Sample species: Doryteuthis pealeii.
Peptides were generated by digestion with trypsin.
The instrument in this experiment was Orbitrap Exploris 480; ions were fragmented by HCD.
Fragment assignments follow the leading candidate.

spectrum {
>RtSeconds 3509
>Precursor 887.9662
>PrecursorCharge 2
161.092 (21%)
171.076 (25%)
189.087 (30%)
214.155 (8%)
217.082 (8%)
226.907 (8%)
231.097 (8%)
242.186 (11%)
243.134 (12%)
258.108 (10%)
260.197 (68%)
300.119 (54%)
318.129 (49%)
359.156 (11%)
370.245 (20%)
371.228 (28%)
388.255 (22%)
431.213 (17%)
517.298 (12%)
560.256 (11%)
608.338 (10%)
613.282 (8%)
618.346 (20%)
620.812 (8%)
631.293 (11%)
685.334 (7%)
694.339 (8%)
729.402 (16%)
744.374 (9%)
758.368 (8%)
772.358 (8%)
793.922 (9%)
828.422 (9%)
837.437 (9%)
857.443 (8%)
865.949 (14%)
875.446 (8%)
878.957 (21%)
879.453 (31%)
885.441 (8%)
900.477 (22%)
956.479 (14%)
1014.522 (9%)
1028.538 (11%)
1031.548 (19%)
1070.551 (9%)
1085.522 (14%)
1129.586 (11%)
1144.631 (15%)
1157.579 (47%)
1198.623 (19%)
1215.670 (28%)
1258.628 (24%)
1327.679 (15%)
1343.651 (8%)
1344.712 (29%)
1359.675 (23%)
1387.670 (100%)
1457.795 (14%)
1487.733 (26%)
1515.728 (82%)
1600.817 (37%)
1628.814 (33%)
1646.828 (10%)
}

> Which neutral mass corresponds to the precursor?
Neutral mass = 2 × (m/z − 1.00728) = 1773.918 Da.

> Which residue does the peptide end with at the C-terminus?
Lysine, symbol K.

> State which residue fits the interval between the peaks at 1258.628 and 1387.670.
With a residue mass of 129.043, glutamate (E) matches the gap of 129.042.

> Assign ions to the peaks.
260.20 → y2 +LK
388.26 → y3 +Q
517.30 → y4 +E
618.35 → y5 +T
875.45 → y7 +QE
1031.55 → y8 +R
1144.63 → y9 +L
1215.67 → y10 +A
608.34 → y10 2+
1344.71 → y11 +E
1457.80 → y12 +L
729.40 → y12 2+
793.92 → y13 2+ +E
837.44 → y14 2+ +S
189.09 → b2 +TS
318.13 → b3 +E
431.21 → b4 +L
560.26 → b5 +E
631.29 → b6 +A
744.37 → b7 +L
900.48 → b8 +R
1028.54 → b9 +Q
1157.58 → b10 +E
1258.63 → b11 +T
1387.67 → b12 +E
694.34 → b12 2+
1515.73 → b13 +Q
758.37 → b13 2+
1628.81 → b14 +L
242.19 → y2-H2O
370.25 → y3-H2O
371.23 → y3-NH3
857.44 → y7-H2O
1014.52 → y8-NH3
1327.68 → y11-NH3
171.08 → b2-H2O
300.12 → b3-H2O
613.28 → b6-H2O
620.81 → b11-H2O 2+
685.33 → b12-H2O 2+
161.09 → a2
1129.59 → a10
1359.68 → a12
1487.73 → a13
1600.82 → a14
878.96 → precursor-H2O 2+
879.45 → precursor-NH3 2+
217.08 → int. SE
231.10 → int. ET
243.13 → int. EL
258.11 → int. QE
359.16 → int. QET

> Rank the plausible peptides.
TSELEALRQETEQLK (99%)

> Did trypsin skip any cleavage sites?
1 missed, following R8.